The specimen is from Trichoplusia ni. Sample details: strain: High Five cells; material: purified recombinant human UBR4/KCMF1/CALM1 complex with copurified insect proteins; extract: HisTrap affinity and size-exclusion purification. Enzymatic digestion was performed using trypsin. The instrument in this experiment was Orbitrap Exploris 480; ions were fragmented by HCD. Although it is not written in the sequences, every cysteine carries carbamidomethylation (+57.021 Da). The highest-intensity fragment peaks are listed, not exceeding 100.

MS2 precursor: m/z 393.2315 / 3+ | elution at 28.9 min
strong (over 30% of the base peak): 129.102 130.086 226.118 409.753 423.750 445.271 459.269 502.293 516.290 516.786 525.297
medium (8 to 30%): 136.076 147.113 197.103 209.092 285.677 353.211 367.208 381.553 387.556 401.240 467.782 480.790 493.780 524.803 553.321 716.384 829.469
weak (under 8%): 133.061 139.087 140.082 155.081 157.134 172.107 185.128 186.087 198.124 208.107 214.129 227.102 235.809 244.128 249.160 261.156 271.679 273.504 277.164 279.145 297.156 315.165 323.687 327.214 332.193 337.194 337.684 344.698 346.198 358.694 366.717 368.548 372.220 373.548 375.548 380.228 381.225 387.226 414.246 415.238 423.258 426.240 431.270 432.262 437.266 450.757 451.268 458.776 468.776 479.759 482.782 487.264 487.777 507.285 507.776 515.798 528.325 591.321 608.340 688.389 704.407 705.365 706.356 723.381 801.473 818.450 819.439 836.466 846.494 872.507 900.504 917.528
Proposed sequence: GRISRYLANK
Match probability: 99%
Intensity explained: 49%; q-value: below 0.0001; Protein match: Nucleolar protein 56 (LOC113494788, A0A7E5VL44); Residues: 368-377; Taxon: Trichoplusia ni; Observed mass: 1176.673 Da
Annotated peaks: y1-H2O (129.102); y1-NH3 (130.086); immonium Y (136.076); y1 (147.113); LA-CO internal (157.134); LA internal (185.128); AN internal (186.087); b2-NH3 (197.103); b2 (214.129); y2-NH3 (244.128); y2 (261.156); b5-NH3++ (277.164); b5++ (285.677); y3-NH3 (315.165); b3 (327.214); y3 (332.193); b6-NH3++ (358.694); b6++ (367.208); parent-H2O+++ (387.226); parent-NH3+++ (387.556); b4 (414.246); b7-NH3++ (415.238); b7++ (423.750); y7++ (426.240); b8-NH3++ (450.757); b8++ (459.269); y8++ (482.782); b9-H2O++ (507.285); b9-NH3++ (507.776); b9++ (516.290); b5-NH3 (553.321); y5 (608.340); b6-NH3 (716.384); b7-NH3 (829.469); b7 (846.494); b8-NH3 (900.504); b8 (917.528)